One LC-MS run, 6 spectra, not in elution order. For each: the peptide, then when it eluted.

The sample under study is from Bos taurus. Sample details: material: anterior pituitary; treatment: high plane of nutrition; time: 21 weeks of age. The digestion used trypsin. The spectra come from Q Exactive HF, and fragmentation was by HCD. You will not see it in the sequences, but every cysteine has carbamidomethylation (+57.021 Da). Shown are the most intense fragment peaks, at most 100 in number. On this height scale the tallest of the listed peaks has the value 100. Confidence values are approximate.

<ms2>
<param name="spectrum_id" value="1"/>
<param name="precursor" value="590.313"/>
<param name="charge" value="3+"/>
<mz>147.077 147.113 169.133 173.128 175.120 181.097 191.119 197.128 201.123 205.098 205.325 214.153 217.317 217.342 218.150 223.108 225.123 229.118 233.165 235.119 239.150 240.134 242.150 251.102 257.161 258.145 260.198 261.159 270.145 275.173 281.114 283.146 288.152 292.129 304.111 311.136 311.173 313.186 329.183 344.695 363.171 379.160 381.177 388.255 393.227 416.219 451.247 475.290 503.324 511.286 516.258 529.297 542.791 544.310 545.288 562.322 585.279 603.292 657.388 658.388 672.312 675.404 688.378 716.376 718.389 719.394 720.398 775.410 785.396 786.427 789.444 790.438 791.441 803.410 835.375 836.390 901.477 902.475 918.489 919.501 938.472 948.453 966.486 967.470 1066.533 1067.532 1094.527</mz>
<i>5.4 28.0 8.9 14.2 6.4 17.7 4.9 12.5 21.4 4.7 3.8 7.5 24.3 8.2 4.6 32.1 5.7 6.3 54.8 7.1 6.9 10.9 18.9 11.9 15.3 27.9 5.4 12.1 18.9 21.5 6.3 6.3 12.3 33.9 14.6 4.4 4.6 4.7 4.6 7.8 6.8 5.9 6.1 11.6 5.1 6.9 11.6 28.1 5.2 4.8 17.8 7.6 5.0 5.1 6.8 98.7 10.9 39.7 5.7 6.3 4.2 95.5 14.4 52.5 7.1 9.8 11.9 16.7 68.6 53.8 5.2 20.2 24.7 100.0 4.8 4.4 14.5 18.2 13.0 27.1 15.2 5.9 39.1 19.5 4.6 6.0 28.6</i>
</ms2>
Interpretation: MRVESLSYQLSSLQK
Estimated probability: 0.99
Ion assignments: 147.113 (y(1)+); 275.173 (y(2)+); 388.255 (y(3)+); 475.290 (y(4)+); 562.322 (y(5)+); 675.404 (y(6)+); 288.152 (b(2)+); 516.258 (b(4)+); 603.292 (b(5)+); 716.376 (b(6)+); 803.410 (b(7)+); 966.486 (b(8)+); 1094.527 (b(9)+); 257.161 (y(2)-H2O+); 258.145 (y(2)-NH3+); 544.310 (y(5)-H2O+); 545.288 (y(5)-NH3+); 657.388 (y(6)-H2O+); 658.388 (y(6)-NH3+); 786.427 (y(7)-NH3+); 393.227 (y(7)-H2O++); 585.279 (b(5)-H2O+); 785.396 (b(7)-H2O+); 948.453 (b(8)-H2O+); 688.378 (a(6)+); 775.410 (a(7)+); 938.472 (a(8)+); 1066.533 (a(9)+); 173.128 (int SL-CO); 201.123 (int SL); 214.153 (int QL-CO); 223.108 (int SY-CO); 229.118 (int VE); 242.150 (int QL); 251.102 (int SY); 292.129 (int YQ); 311.173 (int QLS-H2O); 329.183 (int QLS); 379.160 (int SYQ); 1067.532 (a(9)+ M+1)
Elution time: 56.0 minutes

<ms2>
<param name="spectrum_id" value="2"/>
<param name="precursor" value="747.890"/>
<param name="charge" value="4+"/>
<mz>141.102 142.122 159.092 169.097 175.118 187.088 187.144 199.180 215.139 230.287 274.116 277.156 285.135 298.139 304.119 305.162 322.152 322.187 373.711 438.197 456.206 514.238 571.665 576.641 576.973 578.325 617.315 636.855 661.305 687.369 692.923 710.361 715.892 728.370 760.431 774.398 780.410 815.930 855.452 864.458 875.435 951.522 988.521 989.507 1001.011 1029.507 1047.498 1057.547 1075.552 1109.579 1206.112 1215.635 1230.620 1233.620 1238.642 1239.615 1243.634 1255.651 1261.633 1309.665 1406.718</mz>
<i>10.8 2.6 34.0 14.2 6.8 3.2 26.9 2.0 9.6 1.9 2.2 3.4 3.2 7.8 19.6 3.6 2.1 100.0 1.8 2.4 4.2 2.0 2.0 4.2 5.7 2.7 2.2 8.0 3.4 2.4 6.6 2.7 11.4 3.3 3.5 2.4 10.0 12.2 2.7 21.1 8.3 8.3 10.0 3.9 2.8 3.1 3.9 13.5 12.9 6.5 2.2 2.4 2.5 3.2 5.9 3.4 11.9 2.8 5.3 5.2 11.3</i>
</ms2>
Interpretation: TLTQFHFLSWPAEGTPASTRPLLDFR
Estimated probability: 0.99
Ion assignments: 175.118 (y(1)+); 322.187 (y(2)+); 760.431 (y(6)+); 636.855 (y(11)++); 715.892 (y(13)++); 780.410 (y(14)++); 815.930 (y(15)++); 864.458 (y(16)++); 576.641 (y(16)+++); 1001.011 (y(18)++); 1057.547 (y(19)++); 215.139 (b(2)+); 728.370 (b(6)+); 875.435 (b(7)+); 988.521 (b(8)+); 1075.552 (b(9)+); 1261.633 (b(10)+); 305.162 (y(2)-NH3+); 855.452 (y(16)-H2O++); 710.361 (b(6)-H2O+); 1243.634 (b(10)-H2O+); 187.144 (a(2)+); 141.102 (int PA-CO); 169.097 (int PA); 274.116 (int SW); 285.135 (int FH); 298.139 (int PAE); 456.206 (int PAEGT); 514.238 (int TQFH); 159.092 (immonium W); 576.973 (y(16)+++ M+1)
Elution time: 96.1 minutes

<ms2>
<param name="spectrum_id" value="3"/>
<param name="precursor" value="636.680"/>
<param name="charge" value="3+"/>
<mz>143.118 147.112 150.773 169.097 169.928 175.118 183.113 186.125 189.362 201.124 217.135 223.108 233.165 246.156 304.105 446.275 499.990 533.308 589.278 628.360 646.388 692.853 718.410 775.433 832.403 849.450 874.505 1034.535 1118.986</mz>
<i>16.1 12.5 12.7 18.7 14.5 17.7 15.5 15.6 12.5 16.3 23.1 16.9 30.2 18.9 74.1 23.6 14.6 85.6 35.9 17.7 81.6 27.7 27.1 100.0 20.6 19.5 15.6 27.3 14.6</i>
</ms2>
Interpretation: KLEFLSMANVELSSLAR
Estimated probability: 0.99
Ion assignments: 175.118 (y(1)+); 246.156 (y(2)+); 446.275 (y(4)+); 533.308 (y(5)+); 646.388 (y(6)+); 775.433 (y(7)+); 874.505 (y(8)+); 718.410 (b(6)+); 849.450 (b(7)+); 1034.535 (b(9)+); 183.113 (int LS-H2O); 201.124 (int LS)
Elution time: 92.6 minutes

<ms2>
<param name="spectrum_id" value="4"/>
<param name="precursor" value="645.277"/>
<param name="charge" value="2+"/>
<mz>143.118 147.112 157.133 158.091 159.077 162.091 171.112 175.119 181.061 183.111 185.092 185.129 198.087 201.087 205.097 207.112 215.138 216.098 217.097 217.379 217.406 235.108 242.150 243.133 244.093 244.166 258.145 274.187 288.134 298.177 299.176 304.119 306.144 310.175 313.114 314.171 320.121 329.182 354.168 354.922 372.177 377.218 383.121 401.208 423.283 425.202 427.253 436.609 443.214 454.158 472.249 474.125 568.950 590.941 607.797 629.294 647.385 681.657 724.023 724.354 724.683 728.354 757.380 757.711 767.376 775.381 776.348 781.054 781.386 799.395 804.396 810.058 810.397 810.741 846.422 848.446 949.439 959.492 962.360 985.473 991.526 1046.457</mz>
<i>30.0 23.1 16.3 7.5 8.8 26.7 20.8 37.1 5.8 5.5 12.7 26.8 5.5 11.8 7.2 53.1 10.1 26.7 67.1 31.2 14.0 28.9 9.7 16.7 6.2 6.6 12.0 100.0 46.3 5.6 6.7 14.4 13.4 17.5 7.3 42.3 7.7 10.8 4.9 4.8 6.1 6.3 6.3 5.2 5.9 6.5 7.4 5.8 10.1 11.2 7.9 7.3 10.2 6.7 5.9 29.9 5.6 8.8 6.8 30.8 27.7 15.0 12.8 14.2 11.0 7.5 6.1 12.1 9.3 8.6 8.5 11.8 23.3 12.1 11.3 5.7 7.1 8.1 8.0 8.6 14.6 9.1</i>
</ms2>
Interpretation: QDSCAVGFDYK
Estimated probability: 0.99
Ion assignments: 147.112 (y(1)+); 310.175 (y(2)+); 425.202 (y(3)+); 629.294 (y(5)+); 728.354 (y(6)+); 799.395 (y(7)+); 1046.457 (y(9)+); 244.093 (b(2)+); 306.144 (y(5)-H2O++); 781.386 (y(7)-H2O+); 313.114 (b(3)-H2O+); 474.125 (b(4)-NH3+); 962.360 (b(9)-H2O+); 216.098 (a(2)+)
Elution time: 33.9 minutes

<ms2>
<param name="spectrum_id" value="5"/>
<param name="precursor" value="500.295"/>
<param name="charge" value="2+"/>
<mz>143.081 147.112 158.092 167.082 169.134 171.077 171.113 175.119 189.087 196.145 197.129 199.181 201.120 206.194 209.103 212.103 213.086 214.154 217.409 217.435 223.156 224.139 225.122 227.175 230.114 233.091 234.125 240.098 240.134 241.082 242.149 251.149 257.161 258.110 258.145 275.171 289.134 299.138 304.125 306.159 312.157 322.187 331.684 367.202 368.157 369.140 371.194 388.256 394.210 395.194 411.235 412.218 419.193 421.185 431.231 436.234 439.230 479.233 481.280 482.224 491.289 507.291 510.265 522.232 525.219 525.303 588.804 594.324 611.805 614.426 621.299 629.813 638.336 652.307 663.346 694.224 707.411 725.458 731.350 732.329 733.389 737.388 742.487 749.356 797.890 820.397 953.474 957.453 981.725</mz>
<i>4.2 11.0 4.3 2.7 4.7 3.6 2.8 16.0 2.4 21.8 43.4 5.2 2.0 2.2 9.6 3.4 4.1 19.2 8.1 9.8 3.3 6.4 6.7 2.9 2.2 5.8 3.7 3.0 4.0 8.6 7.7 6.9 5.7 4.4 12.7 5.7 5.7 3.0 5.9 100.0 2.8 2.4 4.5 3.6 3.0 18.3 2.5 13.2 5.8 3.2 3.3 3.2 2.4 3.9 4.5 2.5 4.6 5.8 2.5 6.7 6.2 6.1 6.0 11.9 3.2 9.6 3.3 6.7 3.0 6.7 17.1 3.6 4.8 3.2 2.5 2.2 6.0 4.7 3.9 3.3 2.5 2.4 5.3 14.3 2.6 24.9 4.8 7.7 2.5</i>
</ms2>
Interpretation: QEQLLLQK
Estimated probability: 0.99
Ion assignments: 147.112 (y(1)+); 275.171 (y(2)+); 388.256 (y(3)+); 614.426 (y(5)+); 742.487 (y(6)+); 258.110 (b(2)+); 257.161 (y(2)-H2O+); 258.145 (y(2)-NH3+); 725.458 (y(6)-NH3+); 240.098 (b(2)-H2O+); 241.082 (b(2)-NH3+); 368.157 (b(3)-H2O+); 369.140 (b(3)-NH3+); 482.224 (b(4)-NH3+); 594.324 (b(5)-H2O+); 707.411 (b(6)-H2O+); 230.114 (a(2)+); 491.289 (precursor-H2O++)
Elution time: 30.7 minutes

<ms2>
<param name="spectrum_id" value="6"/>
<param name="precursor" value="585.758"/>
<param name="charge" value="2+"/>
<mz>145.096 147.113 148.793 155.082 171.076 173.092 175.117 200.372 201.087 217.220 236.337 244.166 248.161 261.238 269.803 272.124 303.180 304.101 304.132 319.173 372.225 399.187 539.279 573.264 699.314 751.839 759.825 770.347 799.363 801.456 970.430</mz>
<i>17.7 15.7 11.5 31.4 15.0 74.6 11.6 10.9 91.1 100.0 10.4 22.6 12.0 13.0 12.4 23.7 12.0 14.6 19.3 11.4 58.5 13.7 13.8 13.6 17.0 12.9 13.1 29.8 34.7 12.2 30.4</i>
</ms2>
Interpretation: AEAEACYQTK
Estimated probability: 0.99
Ion assignments: 147.113 (y(1)+); 248.161 (y(2)+); 539.279 (y(4)+); 699.314 (y(5)+); 770.347 (y(6)+); 970.430 (y(8)+); 201.087 (b(2)+); 272.124 (b(3)+); 173.092 (a(2)+)
Elution time: 13.3 minutes